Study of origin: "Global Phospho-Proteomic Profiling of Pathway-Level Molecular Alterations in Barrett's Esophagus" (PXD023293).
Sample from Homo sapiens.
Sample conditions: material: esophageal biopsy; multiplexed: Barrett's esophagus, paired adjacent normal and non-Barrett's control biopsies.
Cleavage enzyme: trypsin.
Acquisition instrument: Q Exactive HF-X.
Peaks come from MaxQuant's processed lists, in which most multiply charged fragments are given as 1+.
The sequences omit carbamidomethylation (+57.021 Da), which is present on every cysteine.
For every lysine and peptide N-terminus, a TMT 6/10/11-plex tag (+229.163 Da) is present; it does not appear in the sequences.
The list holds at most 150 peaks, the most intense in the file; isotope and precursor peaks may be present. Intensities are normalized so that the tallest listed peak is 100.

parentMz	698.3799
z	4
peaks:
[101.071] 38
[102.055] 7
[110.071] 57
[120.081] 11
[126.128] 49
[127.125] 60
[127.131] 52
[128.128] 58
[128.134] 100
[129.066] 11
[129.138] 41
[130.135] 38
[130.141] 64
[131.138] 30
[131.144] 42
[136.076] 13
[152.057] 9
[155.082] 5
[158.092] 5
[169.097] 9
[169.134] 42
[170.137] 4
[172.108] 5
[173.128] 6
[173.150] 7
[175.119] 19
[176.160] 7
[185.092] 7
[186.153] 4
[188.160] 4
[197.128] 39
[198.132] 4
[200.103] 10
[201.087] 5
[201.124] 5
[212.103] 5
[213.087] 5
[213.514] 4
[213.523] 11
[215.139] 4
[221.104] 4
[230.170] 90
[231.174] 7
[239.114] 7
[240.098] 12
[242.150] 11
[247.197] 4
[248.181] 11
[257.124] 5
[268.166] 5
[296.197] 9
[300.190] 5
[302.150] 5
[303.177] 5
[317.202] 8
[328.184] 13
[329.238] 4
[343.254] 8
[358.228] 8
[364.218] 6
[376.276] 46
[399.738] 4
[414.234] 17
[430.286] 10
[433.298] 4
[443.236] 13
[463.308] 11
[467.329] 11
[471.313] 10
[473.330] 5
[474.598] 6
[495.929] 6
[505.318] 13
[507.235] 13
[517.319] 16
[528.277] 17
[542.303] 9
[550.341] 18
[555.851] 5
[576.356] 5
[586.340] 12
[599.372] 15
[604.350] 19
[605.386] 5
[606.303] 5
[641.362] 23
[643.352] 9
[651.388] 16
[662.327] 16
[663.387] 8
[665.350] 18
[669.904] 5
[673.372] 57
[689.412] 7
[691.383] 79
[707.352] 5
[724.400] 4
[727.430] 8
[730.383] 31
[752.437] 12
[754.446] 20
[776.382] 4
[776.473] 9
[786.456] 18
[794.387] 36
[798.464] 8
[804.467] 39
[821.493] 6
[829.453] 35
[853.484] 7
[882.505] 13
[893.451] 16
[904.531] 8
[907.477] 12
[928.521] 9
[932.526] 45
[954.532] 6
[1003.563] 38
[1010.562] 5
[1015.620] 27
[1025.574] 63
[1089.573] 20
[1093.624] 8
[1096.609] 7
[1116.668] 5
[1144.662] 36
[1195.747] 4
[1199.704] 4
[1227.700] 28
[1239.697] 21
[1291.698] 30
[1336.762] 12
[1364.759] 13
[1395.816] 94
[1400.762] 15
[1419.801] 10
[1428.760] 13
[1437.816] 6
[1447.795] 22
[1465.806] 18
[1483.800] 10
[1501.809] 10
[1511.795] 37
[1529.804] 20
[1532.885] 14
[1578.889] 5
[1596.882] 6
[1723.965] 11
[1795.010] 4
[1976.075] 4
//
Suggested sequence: LKEADEM[Oxidation]HTLLQLECEK
How sure: 0.99
Mass error: -0.2 ppm; Explained intensity: 45%; Backbone bonds with an ion: 11 of 16; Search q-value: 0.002; Protein: Kinectin (KTN1, Q86UP2); Location: 1122-1138
Labelled peaks: 101.071 is imm Q, 102.055 is imm E, 110.071 is imm H, 126.128 is reporter, 127.125 is reporter, 127.131 is reporter, 128.128 is reporter, 128.134 is reporter, 129.138 is reporter, 130.135 is reporter, 130.141 is reporter, 131.138 is reporter, 131.144 is reporter, 230.170 is intact tag, 231.174 is intact tag isotope, 343.254 is b1, 376.276 is y1, 505.318 is y2, 665.350 is y3, 673.372 is y9-17^2, 776.382 is y4-18, 794.387 is y4, 907.477 is y5, 1015.620 is b5, 1116.668 is a6, 1144.662 is b6, 1227.700 is b7-64, 1291.698 is b7, 1364.759 is b8-64, 1400.762 is a8, 1428.760 is b8, 1465.806 is b9-64, 1501.809 is a9, 1511.795 is b9-18, 1529.804 is b9, 1578.889 is b10-64